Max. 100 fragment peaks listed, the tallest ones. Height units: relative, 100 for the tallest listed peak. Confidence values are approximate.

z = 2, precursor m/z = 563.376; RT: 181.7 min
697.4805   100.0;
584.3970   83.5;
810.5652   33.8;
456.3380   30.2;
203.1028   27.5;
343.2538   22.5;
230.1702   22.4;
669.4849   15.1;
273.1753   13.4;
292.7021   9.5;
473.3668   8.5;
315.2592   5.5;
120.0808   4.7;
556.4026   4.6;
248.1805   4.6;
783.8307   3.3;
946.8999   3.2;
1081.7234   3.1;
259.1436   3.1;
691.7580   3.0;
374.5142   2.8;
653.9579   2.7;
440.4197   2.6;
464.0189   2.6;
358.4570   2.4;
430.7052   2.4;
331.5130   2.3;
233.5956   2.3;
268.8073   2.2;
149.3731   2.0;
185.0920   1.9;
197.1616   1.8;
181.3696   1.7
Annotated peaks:
  697.48 b4
  584.40 b3
  810.57 b5
  456.34 b2
  203.10 y2
  343.25 b1
  230.17 cleaved tag
  669.48 a4
  315.26 a1
  556.40 a3
  185.09 y2-H2O
Ranking:
1. [TMT6plex]-LIQLLLSP (confident)
Mods: a TMT 6/10/11-plex tag on the N-terminus | Molecular formula: C51[13C]4H97N10[15N]O13 | Calculated monoisotopic mass: 1124.7372 Da | Bond coverage: 6 of 7 | Source protein: 85/88 kDa calcium-independent phospholipase A2 (PLA2G6, O60733) | Taxon: Homo sapiens | Observed mass: 1124.737 Da | Order taken from the database: S7-P8

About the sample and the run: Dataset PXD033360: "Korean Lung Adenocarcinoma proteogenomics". The sample derives from Homo sapiens. Sample conditions: material: lung tissue; clinical group: never-smoker lung adenocarcinoma without EGFR or ALK alteration; extract: tryptic peptides, high-pH reversed-phase fraction, global proteome; fraction: 12. For digestion, trypsin was used. Fragmentation was carried out by HCD, with Q Exactive as the instrument.